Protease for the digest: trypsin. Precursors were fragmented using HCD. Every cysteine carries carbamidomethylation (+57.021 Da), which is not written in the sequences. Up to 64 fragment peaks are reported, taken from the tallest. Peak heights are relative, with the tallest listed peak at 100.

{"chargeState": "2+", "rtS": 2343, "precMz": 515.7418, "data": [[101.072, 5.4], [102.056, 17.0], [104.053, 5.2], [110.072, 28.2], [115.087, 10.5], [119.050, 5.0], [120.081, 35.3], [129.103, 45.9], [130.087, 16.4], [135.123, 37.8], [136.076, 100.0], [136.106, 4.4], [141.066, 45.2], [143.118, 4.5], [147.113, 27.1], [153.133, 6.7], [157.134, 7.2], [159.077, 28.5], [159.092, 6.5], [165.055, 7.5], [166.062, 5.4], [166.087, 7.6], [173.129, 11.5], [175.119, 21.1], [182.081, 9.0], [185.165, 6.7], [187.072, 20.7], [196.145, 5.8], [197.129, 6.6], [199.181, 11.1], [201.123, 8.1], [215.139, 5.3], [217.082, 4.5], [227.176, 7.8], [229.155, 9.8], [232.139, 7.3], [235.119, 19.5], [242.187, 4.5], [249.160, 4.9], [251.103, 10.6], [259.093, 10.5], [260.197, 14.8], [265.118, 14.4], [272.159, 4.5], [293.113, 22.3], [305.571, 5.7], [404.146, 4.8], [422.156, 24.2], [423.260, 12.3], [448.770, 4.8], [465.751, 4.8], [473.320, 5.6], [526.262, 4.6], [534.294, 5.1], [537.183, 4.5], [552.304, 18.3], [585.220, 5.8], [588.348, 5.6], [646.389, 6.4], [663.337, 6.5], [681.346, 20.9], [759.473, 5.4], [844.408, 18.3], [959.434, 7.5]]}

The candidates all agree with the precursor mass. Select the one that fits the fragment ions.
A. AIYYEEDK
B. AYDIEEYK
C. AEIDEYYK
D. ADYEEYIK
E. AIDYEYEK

D, which is ADYEEYIK. Matched fragment ions of the b and y series: 2 for A, 3 for B, 2 for C, 8 for D and 2 for E.

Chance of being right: 99%
Explained peaks: 136.076 [Y immonium]; 129.103 [y1-H2O]; 159.077 [a2]; 147.113 [y1]; 422.156 [int YEE]; 681.346 [y5]; 187.072 [b2]; 552.304 [y4]; 844.408 [y6]; 102.056 [E immonium]; 130.087 [y1-NH3]; 260.197 [y2]; 423.260 [y3]; 959.434 [y7]; 663.337 [y5-H2O]; 585.220 [int YEEY]; 534.294 [y4-H2O]; 404.146 [int YEE-H2O]; 242.187 [y2-H2O]; 537.183 [int DYEE]